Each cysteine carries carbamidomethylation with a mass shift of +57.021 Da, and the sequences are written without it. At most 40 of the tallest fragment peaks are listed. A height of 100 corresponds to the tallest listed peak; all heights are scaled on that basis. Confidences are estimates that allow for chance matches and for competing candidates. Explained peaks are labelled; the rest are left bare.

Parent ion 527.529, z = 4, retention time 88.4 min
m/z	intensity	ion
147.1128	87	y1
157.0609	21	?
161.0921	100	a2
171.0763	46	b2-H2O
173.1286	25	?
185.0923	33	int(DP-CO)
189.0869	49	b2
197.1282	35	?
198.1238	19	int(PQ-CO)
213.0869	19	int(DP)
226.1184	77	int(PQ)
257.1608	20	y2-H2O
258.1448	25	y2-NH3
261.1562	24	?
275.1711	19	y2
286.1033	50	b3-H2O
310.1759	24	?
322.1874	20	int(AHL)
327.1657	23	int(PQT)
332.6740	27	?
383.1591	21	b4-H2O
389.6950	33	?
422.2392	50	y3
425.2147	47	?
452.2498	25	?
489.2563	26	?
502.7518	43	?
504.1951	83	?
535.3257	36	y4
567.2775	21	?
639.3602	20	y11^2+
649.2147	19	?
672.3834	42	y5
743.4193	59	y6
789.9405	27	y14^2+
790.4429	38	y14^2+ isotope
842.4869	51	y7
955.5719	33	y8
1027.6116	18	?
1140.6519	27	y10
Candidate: TSDPQTSIHNALVAHLFQK
Confidence in the match: 99%
Formula: C93H147N27O29
Monoisotopic mass: 2106.0858 Da
Share of listed intensity explained: 68%
Bonds covered: 12 of 18
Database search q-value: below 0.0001
Protein match: Protein phosphatase 6 regulatory subunit 2 (ppp6r2a, A0A8P4KSE6)
Species: Dicentrarchus labrax

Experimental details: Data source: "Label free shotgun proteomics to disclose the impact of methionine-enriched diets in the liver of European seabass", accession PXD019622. Taxon: Dicentrarchus labrax. The sample: material: liver; time: 85 days of feeding. Digested with trypsin. Instrument: Q Exactive.